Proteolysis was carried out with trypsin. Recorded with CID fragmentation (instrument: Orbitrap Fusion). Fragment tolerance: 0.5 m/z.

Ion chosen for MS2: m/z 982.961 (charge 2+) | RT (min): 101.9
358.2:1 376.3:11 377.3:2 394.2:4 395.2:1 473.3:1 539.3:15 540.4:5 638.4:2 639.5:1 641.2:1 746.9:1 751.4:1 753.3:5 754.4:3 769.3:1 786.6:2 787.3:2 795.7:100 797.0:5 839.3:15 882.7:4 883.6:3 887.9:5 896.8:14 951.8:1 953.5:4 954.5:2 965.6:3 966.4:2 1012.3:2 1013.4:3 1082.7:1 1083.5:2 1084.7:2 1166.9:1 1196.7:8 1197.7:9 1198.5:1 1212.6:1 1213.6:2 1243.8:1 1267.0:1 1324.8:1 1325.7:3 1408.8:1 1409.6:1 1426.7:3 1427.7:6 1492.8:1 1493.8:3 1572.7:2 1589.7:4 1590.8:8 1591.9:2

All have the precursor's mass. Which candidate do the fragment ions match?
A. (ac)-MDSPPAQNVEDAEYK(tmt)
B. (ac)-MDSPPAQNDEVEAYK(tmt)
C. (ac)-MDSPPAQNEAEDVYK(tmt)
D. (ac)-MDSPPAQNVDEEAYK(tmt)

C, that is, (ac)-MDSPPAQNEAEDVYK(tmt). Totals of matched b and y ions: 16 for A, 16 for B, 22 for C and 16 for D.

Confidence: almost certain
Marked peaks:
376.3,y1 or b3
539.3,y2
540.4,y2 13C
638.4,y3
753.3,y4
754.4,y4 13C
769.3,b7
795.7,y12++
839.3,y13++
882.7,y5
883.6,y5 13C
896.8,y14++
953.5,y6
954.5,y6 13C
1012.3,b9
1083.5,b10
1196.7,y8
1426.7,b13
1589.7,b14